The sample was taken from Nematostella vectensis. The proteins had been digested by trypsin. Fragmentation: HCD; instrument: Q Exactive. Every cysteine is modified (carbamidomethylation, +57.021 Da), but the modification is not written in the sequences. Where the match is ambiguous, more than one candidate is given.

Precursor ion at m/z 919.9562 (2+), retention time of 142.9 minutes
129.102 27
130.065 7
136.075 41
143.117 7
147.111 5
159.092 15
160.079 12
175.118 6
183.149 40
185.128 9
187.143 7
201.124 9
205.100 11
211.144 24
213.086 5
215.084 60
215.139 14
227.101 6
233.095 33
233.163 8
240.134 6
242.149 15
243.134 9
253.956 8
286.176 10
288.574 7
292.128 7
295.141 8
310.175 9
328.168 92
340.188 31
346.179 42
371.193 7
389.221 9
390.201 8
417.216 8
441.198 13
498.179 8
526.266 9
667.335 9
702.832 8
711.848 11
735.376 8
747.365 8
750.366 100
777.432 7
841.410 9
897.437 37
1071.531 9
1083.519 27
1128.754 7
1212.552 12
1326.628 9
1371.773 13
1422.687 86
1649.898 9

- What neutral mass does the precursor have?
  A neutral mass of 1837.898 Da follows from (m/z − 1.00728) × 2.

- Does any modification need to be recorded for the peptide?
  The answer is no.

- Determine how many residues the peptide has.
  Peptide length = 15 residues.

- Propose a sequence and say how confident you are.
  MTLAPLEWFPLDDYK
Confidence in the match: 99%

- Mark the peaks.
  m/z 147.111: y1
m/z 310.175: y2
m/z 750.366: y6
m/z 897.437: y7
m/z 1083.519: y8
m/z 1212.552: y9
m/z 1422.687: y11
m/z 711.848: y11²⁺
m/z 747.365: y12²⁺
m/z 233.095: b2
m/z 346.179: b3
m/z 417.216: b4
m/z 129.102: y1-H2O
m/z 215.084: b2-H2O
m/z 328.168: b3-H2O
m/z 1071.531: b9-H2O
m/z 205.100: a2
m/z 389.221: a4
m/z 183.149: internal-PL-CO
m/z 185.128: internal-LA
m/z 187.143: internal-TL-CO
m/z 211.144: internal-PL
m/z 215.139: internal-TL
m/z 243.134: internal-LE
m/z 286.176: internal-TLA
m/z 340.188: internal-PLE
m/z 441.198: internal-PLDD
m/z 526.266: internal-PLEW
m/z 136.075: Y immonium
m/z 159.092: W immonium

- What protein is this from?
  Uncharacterized protein (NEMVEDRAFT_v1g214506, A7SME4), residues 136 to 150 (shared; other genes: 5).

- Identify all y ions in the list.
  y1, y2, y6, y7, y8, y9, y11 and y12.